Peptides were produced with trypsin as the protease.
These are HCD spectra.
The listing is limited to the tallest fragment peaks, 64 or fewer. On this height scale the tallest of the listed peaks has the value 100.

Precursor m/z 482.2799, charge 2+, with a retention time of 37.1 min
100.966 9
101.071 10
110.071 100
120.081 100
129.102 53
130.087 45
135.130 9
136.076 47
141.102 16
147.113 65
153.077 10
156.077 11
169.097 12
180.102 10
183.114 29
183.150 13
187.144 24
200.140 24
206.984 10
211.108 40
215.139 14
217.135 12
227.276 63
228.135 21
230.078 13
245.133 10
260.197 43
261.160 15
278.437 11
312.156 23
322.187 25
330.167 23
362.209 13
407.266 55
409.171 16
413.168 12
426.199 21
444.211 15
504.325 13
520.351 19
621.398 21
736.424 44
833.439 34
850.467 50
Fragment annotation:
imm(F) 120.08
y1-H2O 129.10
y1-NH3 130.09
y1 147.11
internal TL-CO 187.14
a2 200.14
b2-NH3 211.11
internal TL 215.14
b2 228.14
internal ND 230.08
y2 260.20
internal LF 261.16
internal DTL-H2O 312.16
internal DTL 330.17
internal TLF 362.21
y3 407.27
b4-H2O 426.20
b4 444.21
y4 520.35
y5 621.40
y6 736.42
y7-NH3 833.44
y7 850.47
Interpretation: LNDTLFLK
ID confidence: 99%
Mods: none
Formula: C45H74N10O13
Monoisotopic mass: 962.5437 Da
Cleavages seen: 7 of 7
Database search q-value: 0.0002
Measured neutral mass: 962.545 Da
Cleavage: one end was not made by the enzyme